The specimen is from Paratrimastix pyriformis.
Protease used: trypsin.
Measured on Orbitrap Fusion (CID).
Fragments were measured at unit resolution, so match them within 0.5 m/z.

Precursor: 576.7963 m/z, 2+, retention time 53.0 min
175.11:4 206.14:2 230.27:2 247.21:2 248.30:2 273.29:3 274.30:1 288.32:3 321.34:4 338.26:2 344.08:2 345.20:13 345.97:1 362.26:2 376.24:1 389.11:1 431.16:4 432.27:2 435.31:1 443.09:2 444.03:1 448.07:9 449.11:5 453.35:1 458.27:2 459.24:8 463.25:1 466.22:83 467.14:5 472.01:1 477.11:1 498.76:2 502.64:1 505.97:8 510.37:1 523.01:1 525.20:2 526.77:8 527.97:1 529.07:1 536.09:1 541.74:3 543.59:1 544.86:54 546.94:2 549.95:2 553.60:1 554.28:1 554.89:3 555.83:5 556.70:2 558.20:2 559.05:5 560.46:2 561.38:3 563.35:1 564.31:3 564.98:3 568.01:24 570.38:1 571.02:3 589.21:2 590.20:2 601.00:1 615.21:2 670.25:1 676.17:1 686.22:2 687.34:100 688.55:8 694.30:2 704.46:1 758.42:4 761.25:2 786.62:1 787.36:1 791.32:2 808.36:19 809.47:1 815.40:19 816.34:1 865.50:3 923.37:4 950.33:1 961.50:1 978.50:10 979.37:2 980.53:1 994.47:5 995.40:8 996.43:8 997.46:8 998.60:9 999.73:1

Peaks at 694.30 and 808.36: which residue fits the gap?
The match is asparagine (N): gap 114.06, residue mass 114.04.

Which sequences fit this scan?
{"[TMT6plex]-DNIDQYR": 0.98}

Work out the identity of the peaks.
{"175.11": "y1", "466.22": "y3", "694.30": "y5", "808.36": "y6", "345.20": "b1", "459.24": "b2", "687.34": "b4", "815.40": "b5", "978.50": "b6", "448.07": "y3-H2O", "564.31": "y4-NH3", "431.16": "a2", "568.01": "p-H2O 2+", "467.14": "y3 iso1", "809.47": "y6 iso1", "816.34": "b5 iso1", "979.37": "b6 iso1"}

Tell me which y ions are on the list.
y1, y3, y5 and y6.

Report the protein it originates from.
Myb family protein (PAPYR_8036, A0ABQ8UIJ7), residues 351 to 357.